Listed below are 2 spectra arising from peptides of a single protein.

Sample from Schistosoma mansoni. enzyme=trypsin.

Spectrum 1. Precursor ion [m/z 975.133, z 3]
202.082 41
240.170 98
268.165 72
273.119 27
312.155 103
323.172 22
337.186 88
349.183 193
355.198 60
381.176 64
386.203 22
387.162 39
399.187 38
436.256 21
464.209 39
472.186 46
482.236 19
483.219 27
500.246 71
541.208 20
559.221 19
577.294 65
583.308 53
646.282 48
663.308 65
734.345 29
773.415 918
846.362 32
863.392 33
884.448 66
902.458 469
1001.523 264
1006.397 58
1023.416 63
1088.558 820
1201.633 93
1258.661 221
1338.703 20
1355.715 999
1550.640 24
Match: NSGQLYAEC(cam)PVDSFPGISVEPVIDSSR (very high, 99%)
Fragment matches: 202.082 b2, 268.165 int. PGI, 273.119 int. SGQ, 312.155 int. PVD, 349.183 y3, 355.198 int. PGIS, 386.203 int. SGQL, 387.162 b4, 399.187 int. PVDS, 464.209 y4, 472.186 int. C(cam)PVD, 482.236 b5-H2O, 483.219 b5-NH3, 500.246 b5, 577.294 y5, 583.308 int. PGISVE, 646.282 b6-NH3, 663.308 b6, 734.345 b7, 773.415 y7, 846.362 b8-NH3, 863.392 b8, 884.448 y8-H2O, 902.458 y8, 1001.523 y9, 1006.397 b9-NH3, 1023.416 b9, 1088.558 y10, 1201.633 y11, 1258.661 y12, 1355.715 y13

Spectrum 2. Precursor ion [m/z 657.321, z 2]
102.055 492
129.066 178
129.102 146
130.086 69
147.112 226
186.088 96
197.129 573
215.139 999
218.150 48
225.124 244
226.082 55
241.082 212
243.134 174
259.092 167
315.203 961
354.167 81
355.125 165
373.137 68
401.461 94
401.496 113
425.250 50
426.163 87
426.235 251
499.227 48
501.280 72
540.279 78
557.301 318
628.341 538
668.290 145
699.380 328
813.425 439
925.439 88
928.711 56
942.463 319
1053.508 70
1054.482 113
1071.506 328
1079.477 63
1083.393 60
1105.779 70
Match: EIEENAANQPAK (very high, 99%)
Fragment matches: 102.055 a1, 129.102 y1-H2O, 130.086 y1-NH3, 147.112 y1, 186.088 int. NA, 215.139 a2, 218.150 y2, 225.124 b2-H2O, 241.082 int. EE-H2O, 243.134 b2, 259.092 int. EE, 315.203 y3, 354.167 b3-H2O, 355.125 int. EEN-H2O, 373.137 int. EEN, 425.250 y4-H2O, 426.235 y4-NH3, 540.279 y5-NH3, 557.301 y5, 628.341 y6, 668.290 b6-H2O, 699.380 y7, 813.425 y8, 925.439 y9-NH3, 942.463 y9, 1054.482 y10-NH3, 1071.506 y10

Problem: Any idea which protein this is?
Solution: DUF1681 domain-containing protein (G4V5L5).

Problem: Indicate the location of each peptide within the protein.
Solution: NSGQLYAECPVDSFPGISVEPVIDSSR (60-86), EIEENAANQPAK (134-145).

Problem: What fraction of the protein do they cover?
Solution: Covered: 39 of 253 residues = 15%.